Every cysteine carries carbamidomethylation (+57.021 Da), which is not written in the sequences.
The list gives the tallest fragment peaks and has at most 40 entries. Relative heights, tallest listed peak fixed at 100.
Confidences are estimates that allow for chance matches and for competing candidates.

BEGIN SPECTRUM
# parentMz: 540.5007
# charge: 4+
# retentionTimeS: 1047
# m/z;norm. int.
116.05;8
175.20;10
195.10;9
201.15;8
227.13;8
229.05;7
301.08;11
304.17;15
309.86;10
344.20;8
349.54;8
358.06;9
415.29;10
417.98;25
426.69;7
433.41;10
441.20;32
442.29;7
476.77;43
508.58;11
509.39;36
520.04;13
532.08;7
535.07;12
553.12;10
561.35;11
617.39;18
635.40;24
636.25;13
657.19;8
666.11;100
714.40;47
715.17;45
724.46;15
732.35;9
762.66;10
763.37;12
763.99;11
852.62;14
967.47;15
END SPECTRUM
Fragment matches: y1 (175.20); b2 (195.10); b8 2+ or y3-NH3 (415.29); y12 3+ (476.77); y13 3+ (509.39); y9 2+ (553.12); y10 2+ or b6-H2O (617.39); b6 (635.40); b6 M+1 (636.25); y11 2+ (666.11); y12 2+ or b7-H2O (714.40); b7 (732.35); y6 (762.66); b14 2+ (763.99)
Suggested sequence: GHPNNDPPPELNDENSEKR
Probability correct: 0.99
Modified residues: none
Chemical formula: C88H135N29O35
Calculated monoisotopic mass: 2157.9675 Da
Precursor error: +2.8 ppm
Share of listed intensity explained: 51%
Cleavages seen: 8 of 18
Precursor neutral mass: 2157.974 Da
Stretches of unproven order: G1-H2, P3-D6, P9-E10, L11-D13, N15-K18

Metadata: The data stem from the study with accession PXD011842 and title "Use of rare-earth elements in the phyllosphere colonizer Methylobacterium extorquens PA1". The sample is from Methylorubrum extorquens PA1. The sample: strain: PA1; material: bacterial cells. For digestion, trypsin was used. Peptides were fragmented with HCD and the spectra were recorded on Orbitrap Fusion. Expect fragment mass errors of up to 0.5 m/z.